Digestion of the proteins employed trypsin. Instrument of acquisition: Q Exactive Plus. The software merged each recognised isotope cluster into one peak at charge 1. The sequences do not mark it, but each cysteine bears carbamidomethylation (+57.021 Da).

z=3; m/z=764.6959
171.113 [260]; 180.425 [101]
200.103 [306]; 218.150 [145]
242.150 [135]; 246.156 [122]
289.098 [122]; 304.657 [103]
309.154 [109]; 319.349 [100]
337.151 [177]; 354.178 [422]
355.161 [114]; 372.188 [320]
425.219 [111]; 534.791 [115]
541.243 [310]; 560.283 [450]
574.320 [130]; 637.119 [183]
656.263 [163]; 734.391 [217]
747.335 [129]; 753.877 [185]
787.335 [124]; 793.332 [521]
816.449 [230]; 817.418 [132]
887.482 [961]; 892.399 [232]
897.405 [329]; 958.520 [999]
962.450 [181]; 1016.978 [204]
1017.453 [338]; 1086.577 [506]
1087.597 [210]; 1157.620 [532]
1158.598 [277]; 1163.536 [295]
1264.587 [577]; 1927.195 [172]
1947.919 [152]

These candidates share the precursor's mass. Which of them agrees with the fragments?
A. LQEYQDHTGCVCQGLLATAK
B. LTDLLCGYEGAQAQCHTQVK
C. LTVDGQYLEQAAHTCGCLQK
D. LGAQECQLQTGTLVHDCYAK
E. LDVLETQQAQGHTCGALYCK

Answer: D
Counting the matched b and y ions gives 2 for A, 0 for B, 0 for C, 12 for D and 1 for E.

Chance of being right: 0.99
Peak assignments:
ion	m/z
y(2)	218.150
y(4)	541.243
y(5)	656.263
y(6)	793.332
y(7)	892.399
y(10)	1163.536
y(11)	1264.587
y(14)++	817.418
y(15)++	897.405
b(2)	171.113
b(3)	242.150
b(7)	787.335
y(17)-H2O++	1016.978
y(17)-NH3++	1017.453